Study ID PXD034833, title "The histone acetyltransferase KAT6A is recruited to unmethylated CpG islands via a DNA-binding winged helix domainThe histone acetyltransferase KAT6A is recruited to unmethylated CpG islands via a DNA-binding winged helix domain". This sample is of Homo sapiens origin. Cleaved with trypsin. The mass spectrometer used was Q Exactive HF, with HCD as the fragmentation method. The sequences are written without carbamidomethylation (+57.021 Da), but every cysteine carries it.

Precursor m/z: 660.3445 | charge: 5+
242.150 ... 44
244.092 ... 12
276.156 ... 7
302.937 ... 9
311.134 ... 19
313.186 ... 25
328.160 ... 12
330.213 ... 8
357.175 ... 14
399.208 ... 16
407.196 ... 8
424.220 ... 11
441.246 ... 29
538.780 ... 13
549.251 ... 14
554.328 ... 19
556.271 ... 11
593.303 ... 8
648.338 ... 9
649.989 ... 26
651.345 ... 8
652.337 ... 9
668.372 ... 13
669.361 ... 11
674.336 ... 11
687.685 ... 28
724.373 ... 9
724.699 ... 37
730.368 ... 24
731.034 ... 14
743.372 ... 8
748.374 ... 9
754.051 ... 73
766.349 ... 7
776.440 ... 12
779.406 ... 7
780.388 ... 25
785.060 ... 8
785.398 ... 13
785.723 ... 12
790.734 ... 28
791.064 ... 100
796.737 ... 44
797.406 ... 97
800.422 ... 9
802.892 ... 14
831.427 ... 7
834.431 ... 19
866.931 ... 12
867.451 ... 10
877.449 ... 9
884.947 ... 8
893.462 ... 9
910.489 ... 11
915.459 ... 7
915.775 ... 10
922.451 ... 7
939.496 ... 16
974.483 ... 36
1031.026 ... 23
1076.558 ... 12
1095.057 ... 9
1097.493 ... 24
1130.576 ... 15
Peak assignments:
- y2 +EK, 276.156
- y3 +M, 407.196
- y5 +LQ, 648.338
- y6 +K, 776.440
- y7 +Y, 939.496
- y8 +H, 1076.558
- y8^2, 538.780
- y11^2 +AAE, 674.336
- y13^2 +EQ, 802.892
- y14^2 +K, 866.931
- y16^2 +SQ, 974.483
- y16^3, 649.989
- y17^2 +L, 1031.026
- y17^3, 687.685
- y18^2 +Q, 1095.057
- y18^3, 730.368
- y19^2 +A, 1130.576
- y19^3, 754.051
- y20^3 +Q, 796.737
- y21^3 +L, 834.431
- y22^3 +E, 877.449
- y23^3 +N, 915.459
- b2 +LQ, 242.150
- b3 +A, 313.186
- b4 +Q, 441.246
- b5 +L, 554.328
- b6 +N, 668.372
- b7 +E, 797.406
- b8 +L, 910.489
- y15-17^2, 922.451
- b4-17, 424.220
- b6-17, 651.345
- b7-18, 779.406
- b7-17, 780.388
- b8-17, 893.462
- int. NE, 244.092
- int. QAQ, 328.160
- int. LNE, 357.175
Proposed peptide: LQAQLNELQAQLSQKEQAAEHYKLQMEK
Certainty: very strong, 99%
Mods: none | Chemical formula: C142H233N41O47S | Mass error: +1.1 ppm | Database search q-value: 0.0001 | From protein: Nuclear mitotic apparatus protein 1 (NUMA1, Q14980) | Taxon: Homo sapiens | Neutral mass: 3296.686 Da